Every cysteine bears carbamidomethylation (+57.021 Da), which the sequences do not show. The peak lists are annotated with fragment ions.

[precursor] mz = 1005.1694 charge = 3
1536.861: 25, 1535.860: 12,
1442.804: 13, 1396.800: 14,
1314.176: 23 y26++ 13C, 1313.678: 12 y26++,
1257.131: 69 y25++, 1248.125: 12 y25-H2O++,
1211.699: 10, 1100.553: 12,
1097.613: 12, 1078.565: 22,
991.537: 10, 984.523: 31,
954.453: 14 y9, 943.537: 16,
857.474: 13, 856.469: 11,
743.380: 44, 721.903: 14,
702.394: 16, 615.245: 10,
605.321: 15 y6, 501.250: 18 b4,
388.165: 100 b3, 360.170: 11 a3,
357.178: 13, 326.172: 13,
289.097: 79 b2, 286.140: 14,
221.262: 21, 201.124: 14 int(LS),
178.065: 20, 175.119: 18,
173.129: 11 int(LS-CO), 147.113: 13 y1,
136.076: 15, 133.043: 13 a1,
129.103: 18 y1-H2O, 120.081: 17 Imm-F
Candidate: CQVLPGSEASGPHLTGLELLSFDSGNLSK
Estimated probability: 0.60
Also possible: another sequence or form (0.40)

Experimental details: Organism: Homo sapiens. Recorded for this sample: material: bladder tissue; method: LC-MS/MS, Q Exactive HF. Protease: trypsin. How were the ions fragmented? By HCD.